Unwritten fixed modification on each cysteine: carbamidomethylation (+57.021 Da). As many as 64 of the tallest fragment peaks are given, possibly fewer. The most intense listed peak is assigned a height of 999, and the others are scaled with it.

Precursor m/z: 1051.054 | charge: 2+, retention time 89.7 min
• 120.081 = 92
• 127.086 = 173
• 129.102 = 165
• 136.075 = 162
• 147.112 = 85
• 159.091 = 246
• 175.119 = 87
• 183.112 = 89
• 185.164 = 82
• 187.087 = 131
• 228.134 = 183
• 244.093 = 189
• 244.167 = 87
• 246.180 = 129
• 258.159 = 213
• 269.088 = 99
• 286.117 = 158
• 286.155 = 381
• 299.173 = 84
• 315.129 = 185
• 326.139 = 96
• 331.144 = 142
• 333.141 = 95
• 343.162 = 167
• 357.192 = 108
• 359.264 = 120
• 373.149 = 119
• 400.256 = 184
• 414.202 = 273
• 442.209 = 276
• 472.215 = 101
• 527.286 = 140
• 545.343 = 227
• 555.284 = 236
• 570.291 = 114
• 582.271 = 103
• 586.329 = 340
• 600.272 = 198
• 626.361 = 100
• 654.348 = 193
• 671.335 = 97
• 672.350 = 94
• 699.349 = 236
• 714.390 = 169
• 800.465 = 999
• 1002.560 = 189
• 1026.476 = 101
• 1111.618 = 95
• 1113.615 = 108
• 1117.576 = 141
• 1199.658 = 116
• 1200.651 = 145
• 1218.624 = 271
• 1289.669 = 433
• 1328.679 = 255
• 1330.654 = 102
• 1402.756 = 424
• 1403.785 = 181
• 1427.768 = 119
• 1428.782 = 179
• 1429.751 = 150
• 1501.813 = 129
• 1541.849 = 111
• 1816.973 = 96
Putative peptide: VWADQVLATDTTPGTWIVK
Reliability: high, 99%
PTMs: none
Elemental formula: C97H149N23O29
Cleavages seen: 14 of 18
Order taken from the database: V1-W2, P13-T15
Peak identities:
800.465,y7
1289.669,y12
1402.756,y13
286.155,b2
442.209,internal PGTW
1218.624,y11
159.091,imm. W
699.349,b6
545.343,y4
258.159,a2
600.272,b5
244.093,internal DQ
1002.560,y9
315.129,internal ADQ
228.134,internal QV
343.162,internal DQV
129.102,y1-H2O
1117.576,y10
246.180,y2
1501.813,y14
359.264,y3
373.149,internal WAD
357.192,b3
582.271,b5-H2O
472.215,b4
147.112,y1

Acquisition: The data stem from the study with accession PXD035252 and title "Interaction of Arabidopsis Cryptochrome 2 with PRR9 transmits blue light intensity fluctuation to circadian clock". Species sampled: Arabidopsis thaliana. Experimental condition: genotype: PRR9:PRR9-GFP transgenic; material: seedlings; treatment: blue light 40 µmol m-2 s-1; time: 5 h blue light from ZT0 (ZT5); medium: MS medium with 3% sucrose; extract: GFP-Trap immunoprecipitation of PRR9-GFP, on-bead trypsin digest. Enzymatic digestion was performed using trypsin. Spectra from Orbitrap Fusion Lumos, fragmentation method HCD.